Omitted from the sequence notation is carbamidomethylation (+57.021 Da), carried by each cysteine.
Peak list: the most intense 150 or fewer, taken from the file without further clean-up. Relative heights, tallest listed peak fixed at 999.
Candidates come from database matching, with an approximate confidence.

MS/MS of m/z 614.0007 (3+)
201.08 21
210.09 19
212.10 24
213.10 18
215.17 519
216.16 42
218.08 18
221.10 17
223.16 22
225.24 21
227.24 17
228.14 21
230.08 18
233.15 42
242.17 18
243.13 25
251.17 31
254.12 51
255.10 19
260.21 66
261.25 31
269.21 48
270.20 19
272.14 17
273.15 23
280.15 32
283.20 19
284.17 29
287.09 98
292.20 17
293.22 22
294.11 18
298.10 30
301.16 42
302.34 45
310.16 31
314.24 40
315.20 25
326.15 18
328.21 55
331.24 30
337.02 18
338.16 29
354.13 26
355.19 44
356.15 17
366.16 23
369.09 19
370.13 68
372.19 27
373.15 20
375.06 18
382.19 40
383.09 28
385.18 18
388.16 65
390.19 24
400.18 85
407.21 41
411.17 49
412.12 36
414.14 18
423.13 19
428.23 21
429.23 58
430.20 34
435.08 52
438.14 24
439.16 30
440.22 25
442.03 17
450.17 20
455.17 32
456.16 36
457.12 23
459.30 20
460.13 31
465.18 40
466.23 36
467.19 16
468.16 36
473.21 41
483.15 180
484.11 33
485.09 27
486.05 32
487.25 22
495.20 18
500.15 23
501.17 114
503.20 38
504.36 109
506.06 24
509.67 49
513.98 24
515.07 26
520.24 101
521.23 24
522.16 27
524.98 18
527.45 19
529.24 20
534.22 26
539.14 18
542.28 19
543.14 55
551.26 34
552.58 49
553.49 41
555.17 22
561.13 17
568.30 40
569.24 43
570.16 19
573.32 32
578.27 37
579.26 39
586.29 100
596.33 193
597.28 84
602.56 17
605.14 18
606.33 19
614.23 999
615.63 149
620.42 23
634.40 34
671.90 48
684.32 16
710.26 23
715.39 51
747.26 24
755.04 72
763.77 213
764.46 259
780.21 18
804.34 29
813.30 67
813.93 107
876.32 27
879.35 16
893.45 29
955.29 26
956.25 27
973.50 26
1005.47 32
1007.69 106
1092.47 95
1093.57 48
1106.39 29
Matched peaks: 215.17 b2; 260.21 y2; 314.24 b3; 411.17 b4; 483.15 b9^2+; 509.67 y13^3+; 520.24 y4; 521.23 y4 isotope; 634.40 y5; 671.90 y11^2+; 715.39 y12^2+; 755.04 y13-18^2+; 763.77 y13^2+; 813.30 y14^2+; 1005.47 y8; 1092.47 y9
Proposed sequence: TLVPSLHSEELNPYLK
Conf.: confident
Elemental formula: C84H134N20O26
Monoisotopic mass: 1838.9778 Da
Share of listed intensity explained: 22%
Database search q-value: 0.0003
Taxon: Bacillus subtilis
Measured neutral mass: 1838.980 Da

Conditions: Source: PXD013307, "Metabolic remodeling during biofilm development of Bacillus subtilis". Organism(s): Bacillus subtilis subsp. subtilis NCIB 3610 = ATCC 6051 = DSM 10. Recorded for this sample: strain: NCIB 3610; material: pellicle biofilm cells; time: 32 h. The protease here was trypsin. How were the ions fragmented? By HCD. The fragment scans are low resolution (about ±0.5 m/z).